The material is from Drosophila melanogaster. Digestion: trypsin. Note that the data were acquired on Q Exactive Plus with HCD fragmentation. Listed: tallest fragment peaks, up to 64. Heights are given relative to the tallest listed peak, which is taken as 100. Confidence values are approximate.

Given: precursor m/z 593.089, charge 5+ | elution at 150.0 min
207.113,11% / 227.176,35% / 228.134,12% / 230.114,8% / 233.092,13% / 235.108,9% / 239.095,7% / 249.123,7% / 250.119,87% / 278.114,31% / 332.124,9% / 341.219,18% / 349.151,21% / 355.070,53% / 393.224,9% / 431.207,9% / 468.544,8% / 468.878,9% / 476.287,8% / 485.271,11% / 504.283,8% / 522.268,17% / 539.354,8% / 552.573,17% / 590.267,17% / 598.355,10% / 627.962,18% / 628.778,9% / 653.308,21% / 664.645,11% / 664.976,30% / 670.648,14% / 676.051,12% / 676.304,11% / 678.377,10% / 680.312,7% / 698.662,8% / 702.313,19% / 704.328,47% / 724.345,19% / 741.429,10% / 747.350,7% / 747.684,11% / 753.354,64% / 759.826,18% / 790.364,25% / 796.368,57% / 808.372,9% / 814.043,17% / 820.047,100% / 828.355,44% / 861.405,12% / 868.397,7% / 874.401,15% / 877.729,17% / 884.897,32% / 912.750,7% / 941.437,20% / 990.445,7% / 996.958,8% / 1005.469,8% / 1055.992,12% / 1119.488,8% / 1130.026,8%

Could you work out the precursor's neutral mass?
From (m/z − 1.00728) × 5 we get 2960.409 Da.

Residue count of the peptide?
Length: 24 residues.

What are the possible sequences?
- LINYAEFTQLLHDFHEEHAMEAFR (99%)

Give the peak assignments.
820.047 is y20+++, 250.119 is internal-NY-CO, 753.354 is y18+++, 796.368 is y19+++, 704.328 is y17+++, 828.355 is y13++, 227.176 is b2, 884.897 is y14++, 278.114 is internal-NY, 653.308 is y5, 349.151 is internal-NYA, 941.437 is y15++, 724.345 is y6, 702.313 is y11++, 341.219 is b3, 759.826 is y12++, 627.962 is y15+++, 590.267 is y14+++, 552.573 is y13+++, 522.268 is y4, 874.401 is y21+++, 670.648 is y16+++, 228.134 is internal-IN, 1055.992 is y17++, 861.405 is y7, 207.113 is internal-YA-CO, 431.207 is y7++, 235.108 is internal-YA, 628.778 is y10++, 393.224 is y3, 468.878 is y11+++ 13C, 230.114 is internal-TQ, 996.958 is y16-NH3++, 468.544 is y11+++, 476.287 is a4, 1119.488 is y9, 504.283 is b4, 1005.469 is y16++, 249.123 is internal-FT, 990.445 is y8

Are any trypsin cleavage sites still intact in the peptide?
Missed sites: 0.